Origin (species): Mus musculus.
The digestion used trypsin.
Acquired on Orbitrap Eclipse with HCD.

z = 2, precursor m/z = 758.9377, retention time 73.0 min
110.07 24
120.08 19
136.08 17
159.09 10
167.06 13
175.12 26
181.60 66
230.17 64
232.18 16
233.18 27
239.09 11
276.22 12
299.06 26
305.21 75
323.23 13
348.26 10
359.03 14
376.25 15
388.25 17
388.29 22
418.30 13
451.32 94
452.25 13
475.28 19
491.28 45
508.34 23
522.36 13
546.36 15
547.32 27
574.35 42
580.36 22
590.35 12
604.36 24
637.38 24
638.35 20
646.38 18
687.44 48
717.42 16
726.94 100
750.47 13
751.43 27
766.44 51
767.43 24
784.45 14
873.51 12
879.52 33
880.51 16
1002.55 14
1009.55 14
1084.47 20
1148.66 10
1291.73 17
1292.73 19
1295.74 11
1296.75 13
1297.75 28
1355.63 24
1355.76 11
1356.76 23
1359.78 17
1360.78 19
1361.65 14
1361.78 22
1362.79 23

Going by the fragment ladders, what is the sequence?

Taking the precursor at m/z 758.9377 with its charge of 2+, we get a neutral mass of 1515.861 Da.

We read the y series from the C-terminus, starting from water plus a proton (19.018):
y1 451.32: +432.30 = K(+304.21)
y2 580.36: +129.04 = E
y3 766.44: +186.08 = W
y4 879.52: +113.08 = L/I
From the last y ion to the whole peptide (MH+): 637.35 = a gap that fits F + W, after taking off the terminal +304.21 (order open)

Series: b; read from: N-terminus; start: a proton (1.007):
b1 452.25: +451.24 = M(+15.99) with the terminal +304.21
b3 638.35: +186.10 = a gap that fits S + V (order open)
b4 751.43: +113.08 = L/I
Taking water and the last b ion from MH+ leaves 747.43 = unidentified residues

Putting the steps together: (+304.21)-M(+15.99)<186.10>LWEK(+304.21). This is not a full sequence. L is written for L/I.

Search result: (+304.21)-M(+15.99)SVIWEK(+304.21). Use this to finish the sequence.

186.10: SV, 186.100 by calculation
Calculated mass 1515.862 Da; observed 1515.861 Da.

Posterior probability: 0.99
Labelled peaks: 159.09 (Imm-W) | 305.21 (intact tag) | 451.32 (y1) | 452.25 (b1) | 475.28 (b2-CH4SO) | 574.35 (b3-CH4SO) | 580.36 (y2) | 638.35 (b3) | 687.44 (b4-CH4SO) | 726.94 (prec-CH4SO^2) | 751.43 (b4) | 766.44 (y3) | 873.51 (b5-CH4SO) | 879.52 (y4) | 1002.55 (b6-CH4SO)